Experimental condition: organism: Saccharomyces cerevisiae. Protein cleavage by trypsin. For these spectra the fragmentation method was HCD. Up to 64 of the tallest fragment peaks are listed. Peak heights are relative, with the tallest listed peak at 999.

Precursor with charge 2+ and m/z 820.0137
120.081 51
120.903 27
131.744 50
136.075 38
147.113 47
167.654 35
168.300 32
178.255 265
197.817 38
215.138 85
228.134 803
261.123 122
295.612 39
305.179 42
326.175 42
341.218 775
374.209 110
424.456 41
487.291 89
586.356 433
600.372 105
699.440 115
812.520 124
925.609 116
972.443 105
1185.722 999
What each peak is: 147.113 y1 | 305.179 y3 | 586.356 y6 | 699.440 y7 | 812.520 y8 | 925.609 y9 | 1185.722 y11 | 228.134 b2 | 341.218 b3 | 261.123 int. PY | 374.209 int. LPY | 487.291 int. LLPY | 600.372 int. PYILL | 136.075 immonium Y
Suggested sequence: INLLPYILLPIASAK
ID confidence: firm, 99%
Elemental formula: C80H135N17O19 | Calculated mass: 1638.0120 Da | Precursor mass error: +0.5 ppm | Bonds covered: 9 of 14